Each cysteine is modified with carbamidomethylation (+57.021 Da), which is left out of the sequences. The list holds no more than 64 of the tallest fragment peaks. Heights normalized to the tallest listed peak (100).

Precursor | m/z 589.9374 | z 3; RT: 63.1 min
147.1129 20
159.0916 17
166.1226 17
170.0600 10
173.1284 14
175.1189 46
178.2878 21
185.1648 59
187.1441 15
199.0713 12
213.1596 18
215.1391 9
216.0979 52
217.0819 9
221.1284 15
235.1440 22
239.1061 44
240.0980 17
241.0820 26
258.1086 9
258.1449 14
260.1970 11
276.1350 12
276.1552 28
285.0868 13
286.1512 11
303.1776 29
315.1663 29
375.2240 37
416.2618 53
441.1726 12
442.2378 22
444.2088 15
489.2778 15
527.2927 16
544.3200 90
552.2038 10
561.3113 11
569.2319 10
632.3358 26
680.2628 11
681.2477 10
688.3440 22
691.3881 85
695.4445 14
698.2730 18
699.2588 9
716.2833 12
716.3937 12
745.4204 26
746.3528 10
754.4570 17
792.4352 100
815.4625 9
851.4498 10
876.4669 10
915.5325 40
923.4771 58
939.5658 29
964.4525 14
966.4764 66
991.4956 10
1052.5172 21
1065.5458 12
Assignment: (+42.01)-SEQNNTEMTFQIQR, confident
Modified residues: acetylation on the N-terminus
Error: +0.6 ppm
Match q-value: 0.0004
Source protein: Protein-export protein SecB (secB, P0AG88)
Protein's organism: Escherichia coli
Precursor neutral mass: 1766.790 Da
Peak labels:
147.1129 20 unassigned
159.0916 17 unassigned
166.1226 17 unassigned
170.0600 10 unassigned
173.1284 14 unassigned
175.1189 46 y1
178.2878 21 unassigned
185.1648 59 unassigned
187.1441 15 unassigned
199.0713 12 unassigned
213.1596 18 unassigned
215.1391 9 unassigned
216.0979 52 unassigned
217.0819 9 unassigned
221.1284 15 unassigned
235.1440 22 unassigned
239.1061 44 unassigned
240.0980 17 unassigned
241.0820 26 b2-H2O
258.1086 9 unassigned
258.1449 14 unassigned
260.1970 11 unassigned
276.1350 12 unassigned
276.1552 28 unassigned
285.0868 13 unassigned
286.1512 11 y2-NH3
303.1776 29 y2
315.1663 29 unassigned
375.2240 37 unassigned
416.2618 53 y3
441.1726 12 unassigned
442.2378 22 unassigned
444.2088 15 unassigned
489.2778 15 unassigned
527.2927 16 y4-NH3
544.3200 90 y4
552.2038 10 unassigned
561.3113 11 unassigned
569.2319 10 unassigned
632.3358 26 unassigned
680.2628 11 unassigned
681.2477 10 unassigned
688.3440 22 unassigned
691.3881 85 y5
695.4445 14 unassigned
698.2730 18 b6-H2O
699.2588 9 b6-NH3
716.2833 12 b6
716.3937 12 unassigned
745.4204 26 unassigned
746.3528 10 y12-H2O(2+)
754.4570 17 unassigned
792.4352 100 y6
815.4625 9 unassigned
851.4498 10 unassigned
876.4669 10 unassigned
915.5325 40 unassigned
923.4771 58 y7
939.5658 29 unassigned
964.4525 14 unassigned
966.4764 66 unassigned
991.4956 10 unassigned
1052.5172 21 y8
1065.5458 12 unassigned

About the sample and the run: The sample is from Escherichia coli. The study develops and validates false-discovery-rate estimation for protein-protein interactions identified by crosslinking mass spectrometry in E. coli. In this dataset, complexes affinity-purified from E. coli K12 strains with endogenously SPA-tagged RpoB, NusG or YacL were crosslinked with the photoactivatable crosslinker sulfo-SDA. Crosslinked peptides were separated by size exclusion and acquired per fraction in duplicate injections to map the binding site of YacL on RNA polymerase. Experimental condition: run type: fraction series; strain: K12; material: affinity pull-down eluate from cell lysate; genotype: SPA-tagged nusG; treatment: anti-FLAG pull-down, bait NusG; extract: sulfo-SDA crosslinked tryptic peptides, peptide size exclusion fraction; fraction: SEC fraction 10. Digestion enzyme: trypsin. Tandem mass spectra were obtained on Orbitrap Fusion Lumos.